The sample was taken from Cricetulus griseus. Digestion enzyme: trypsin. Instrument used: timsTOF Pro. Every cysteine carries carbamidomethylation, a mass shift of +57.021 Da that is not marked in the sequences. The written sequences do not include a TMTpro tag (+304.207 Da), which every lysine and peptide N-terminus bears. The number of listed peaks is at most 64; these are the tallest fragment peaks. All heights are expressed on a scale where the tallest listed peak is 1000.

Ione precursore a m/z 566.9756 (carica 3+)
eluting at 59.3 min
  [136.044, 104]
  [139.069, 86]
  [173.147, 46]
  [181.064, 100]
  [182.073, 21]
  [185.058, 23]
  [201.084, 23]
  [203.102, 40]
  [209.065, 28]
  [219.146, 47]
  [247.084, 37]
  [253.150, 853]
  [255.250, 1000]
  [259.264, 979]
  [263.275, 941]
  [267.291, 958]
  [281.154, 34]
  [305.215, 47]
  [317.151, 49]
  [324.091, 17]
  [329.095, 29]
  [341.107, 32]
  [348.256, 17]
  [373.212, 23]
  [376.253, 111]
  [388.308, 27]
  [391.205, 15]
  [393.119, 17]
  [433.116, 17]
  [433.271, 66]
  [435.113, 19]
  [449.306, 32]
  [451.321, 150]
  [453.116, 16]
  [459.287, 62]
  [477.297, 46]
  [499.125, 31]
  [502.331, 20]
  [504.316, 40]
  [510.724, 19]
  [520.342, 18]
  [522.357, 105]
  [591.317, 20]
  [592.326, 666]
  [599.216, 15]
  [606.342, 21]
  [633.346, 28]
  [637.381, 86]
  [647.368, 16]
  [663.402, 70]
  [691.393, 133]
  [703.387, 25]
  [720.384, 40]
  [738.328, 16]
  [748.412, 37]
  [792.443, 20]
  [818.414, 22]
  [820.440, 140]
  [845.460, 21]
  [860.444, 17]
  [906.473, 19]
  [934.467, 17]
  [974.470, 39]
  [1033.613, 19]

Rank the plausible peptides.
ATDVENQDAK
Chance of being right: 0.99

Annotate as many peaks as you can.
305.215 tag ion | 348.256 a1+ | 376.253 b1+ | 449.306 a2+ | 451.321 y1+ | 459.287 b2-H2O+ | 477.297 b2+ | 522.357 y2+ | 592.326 b3+ | 637.381 y3+ | 663.402 a4+ | 691.393 b4+ | 748.412 y4-NH3+ | 792.443 a5+ | 820.440 b5+ | 934.467 b6+

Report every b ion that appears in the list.
b1, b2, b3, b4, b5 and b6.

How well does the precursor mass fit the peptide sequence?
The m/z should be 566.9767 in theory, so the error is -1.9 ppm.

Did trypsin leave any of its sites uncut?
None were missed.